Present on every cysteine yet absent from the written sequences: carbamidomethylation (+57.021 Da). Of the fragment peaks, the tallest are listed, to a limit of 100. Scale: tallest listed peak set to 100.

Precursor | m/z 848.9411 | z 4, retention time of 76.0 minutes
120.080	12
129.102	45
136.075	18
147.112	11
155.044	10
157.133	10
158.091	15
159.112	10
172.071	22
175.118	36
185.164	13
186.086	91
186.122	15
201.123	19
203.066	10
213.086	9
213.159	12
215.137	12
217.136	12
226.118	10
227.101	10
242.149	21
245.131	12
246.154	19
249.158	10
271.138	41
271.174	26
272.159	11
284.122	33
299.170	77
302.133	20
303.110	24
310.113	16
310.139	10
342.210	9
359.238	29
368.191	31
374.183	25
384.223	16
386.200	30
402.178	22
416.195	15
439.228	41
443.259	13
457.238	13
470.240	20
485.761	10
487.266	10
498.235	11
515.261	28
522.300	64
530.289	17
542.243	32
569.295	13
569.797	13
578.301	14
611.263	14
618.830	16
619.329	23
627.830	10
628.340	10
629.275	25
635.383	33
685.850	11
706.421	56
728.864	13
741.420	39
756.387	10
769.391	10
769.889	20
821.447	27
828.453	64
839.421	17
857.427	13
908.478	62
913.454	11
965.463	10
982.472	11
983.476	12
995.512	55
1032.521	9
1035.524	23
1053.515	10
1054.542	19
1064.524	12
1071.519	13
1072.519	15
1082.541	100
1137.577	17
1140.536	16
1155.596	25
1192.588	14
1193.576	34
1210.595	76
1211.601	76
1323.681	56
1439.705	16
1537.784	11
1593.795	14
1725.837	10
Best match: [+43.0058]-AALSAGKVSPETVDSVIMGNVLQSSSDAIYLAR (0.99)
Modified residues: carbamylation on the N-terminus | Chemical formula: C145H242N40O51S | Precursor error: +1.8 ppm | Intensity explained: 78% | Cleavages seen: 22 of 32 | Organism: Homo sapiens | Observed mass: 3391.735 Da
Assigned peaks:
m/z 136.08: imm. Y
m/z 158.09: a2
m/z 172.07: int. GN
m/z 175.12: y1
m/z 185.16: int. VI-CO
m/z 186.09: b2
m/z 186.12: int. GK
m/z 201.12: int. LS
m/z 203.07: int. DS
m/z 213.16: int. VI
m/z 217.14: int. IM-CO
m/z 227.10: int. PE
m/z 242.15: int. LQ
m/z 245.13: int. IM
m/z 246.15: y2
m/z 271.14: int. GNV
m/z 271.17: a3
m/z 272.16: int. ALS
m/z 284.12: int. VDS-H2O
m/z 299.17: b3
m/z 302.13: int. VDS
m/z 303.11: int. MGN
m/z 342.21: y3-NH3
m/z 359.24: y3
m/z 368.19: b4-H2O
m/z 384.22: int. GNVL
m/z 386.20: b4
m/z 402.18: int. MGNV
m/z 416.20: int. IMGN
m/z 439.23: b5-H2O
m/z 457.24: b5
m/z 522.30: y4
m/z 542.24: int. PETVD
m/z 569.30: b12-H2O^2+
m/z 569.80: b12-H2O^2+ isotope
m/z 578.30: b12^2+
m/z 618.83: b13-H2O^2+
m/z 619.33: b13-H2O^2+ isotope
m/z 627.83: b13^2+
m/z 629.28: int. PETVDS
m/z 635.38: y5
m/z 706.42: y6
m/z 728.86: b15^2+
m/z 741.42: b8
m/z 769.39: b16-H2O^2+
m/z 769.89: b16-NH3^2+
m/z 821.45: y7
m/z 828.45: b9
m/z 908.48: y8
m/z 995.51: y9
m/z 1035.52: b21^2+
m/z 1054.54: b11
m/z 1064.52: y10-H2O
m/z 1082.54: y10
m/z 1137.58: b12-H2O
m/z 1155.60: b12
m/z 1192.59: y11-H2O
m/z 1193.58: y11-NH3
m/z 1210.60: y11
m/z 1211.60: y11 isotope
m/z 1323.68: y12
m/z 1439.71: b15-NH3
m/z 1537.78: b16-H2O

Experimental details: Sampled organism(s): Homo sapiens. Recorded for this sample: clinical group: histologically normal; time: fetal; material: testis; extract: basic reversed-phase peptide fractionation; method: basic reversed-phase fractionation, LTQ Orbitrap Elite; fraction: 19. Proteolysis: trypsin. Ion dissociation was performed by HCD.